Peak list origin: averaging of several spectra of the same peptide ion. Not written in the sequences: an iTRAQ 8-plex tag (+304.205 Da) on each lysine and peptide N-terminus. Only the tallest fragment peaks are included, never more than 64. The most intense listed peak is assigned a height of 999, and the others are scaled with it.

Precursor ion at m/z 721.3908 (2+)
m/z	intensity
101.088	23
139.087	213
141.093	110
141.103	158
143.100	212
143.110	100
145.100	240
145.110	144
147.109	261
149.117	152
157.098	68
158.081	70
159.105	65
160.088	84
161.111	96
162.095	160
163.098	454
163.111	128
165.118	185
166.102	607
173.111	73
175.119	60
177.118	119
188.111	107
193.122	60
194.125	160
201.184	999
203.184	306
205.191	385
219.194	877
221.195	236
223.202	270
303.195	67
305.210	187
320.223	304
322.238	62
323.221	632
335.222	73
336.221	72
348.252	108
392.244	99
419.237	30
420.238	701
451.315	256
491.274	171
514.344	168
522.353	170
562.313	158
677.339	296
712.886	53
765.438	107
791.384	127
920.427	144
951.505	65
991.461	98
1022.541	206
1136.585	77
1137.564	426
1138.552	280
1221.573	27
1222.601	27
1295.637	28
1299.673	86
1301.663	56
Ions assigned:
451.32 y1
522.35 y2
765.44 y4
951.51 y6
1022.54 y7
420.24 b1
491.27 b2
562.31 b3
677.34 b4
791.38 b5
920.43 b6
991.46 b7
392.24 a1
305.21 whole tag
Peptide candidates:
#1 DAADNEAK (confident)
Elemental formula: C46[13C]14H100N16[15N]2O22

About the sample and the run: The sample was prepared from Escherichia coli. MS2 fragmentation method: HCD.